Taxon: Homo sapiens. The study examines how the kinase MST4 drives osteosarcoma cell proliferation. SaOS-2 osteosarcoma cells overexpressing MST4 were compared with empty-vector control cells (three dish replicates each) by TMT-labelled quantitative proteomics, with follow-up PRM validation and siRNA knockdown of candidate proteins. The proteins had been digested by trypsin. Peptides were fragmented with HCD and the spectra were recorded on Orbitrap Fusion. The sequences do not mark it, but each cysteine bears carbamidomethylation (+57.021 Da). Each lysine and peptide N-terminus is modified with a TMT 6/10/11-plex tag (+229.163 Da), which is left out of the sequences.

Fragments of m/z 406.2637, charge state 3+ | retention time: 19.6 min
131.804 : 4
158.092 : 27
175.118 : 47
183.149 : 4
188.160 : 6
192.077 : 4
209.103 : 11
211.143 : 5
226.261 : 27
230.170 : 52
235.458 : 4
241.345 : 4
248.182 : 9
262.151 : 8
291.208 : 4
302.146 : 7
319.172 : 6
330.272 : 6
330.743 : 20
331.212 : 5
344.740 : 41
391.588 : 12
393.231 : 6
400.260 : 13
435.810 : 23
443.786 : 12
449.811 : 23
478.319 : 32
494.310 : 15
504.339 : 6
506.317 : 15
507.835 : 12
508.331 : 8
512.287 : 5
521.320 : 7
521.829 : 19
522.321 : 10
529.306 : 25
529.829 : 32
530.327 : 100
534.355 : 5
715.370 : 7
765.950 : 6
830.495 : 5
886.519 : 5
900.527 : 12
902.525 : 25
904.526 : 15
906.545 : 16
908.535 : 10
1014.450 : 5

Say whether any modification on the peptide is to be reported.
No.

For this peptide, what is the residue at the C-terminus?
Arginine, written R.

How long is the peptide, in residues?
The peptide is 7 residues long.

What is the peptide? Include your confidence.
TKPLGSR [98%]

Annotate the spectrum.
158.092 (y1-NH3) | 175.118 (y1) | 230.170 (tag ion) | 262.151 (y2) | 302.146 (y3-NH3) | 319.172 (y3) | 331.212 (b1) | 344.740 (b2^2+) | 400.260 (p-H2O^3+) | 443.786 (y6^2+) | 449.811 (b4^2+) | 478.319 (b5^2+) | 512.287 (y5-NH3) | 521.829 (b6^2+) | 529.306 (y5)

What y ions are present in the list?
y1, y2, y3, y5 and y6.

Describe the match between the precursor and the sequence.
Referenced to the computed m/z of 406.2641, the error is -1.0 ppm.

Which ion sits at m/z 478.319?
The ion observed at m/z 478.319 is b5^2+. It represents the first 5 residues (TKPLG), charge 2+.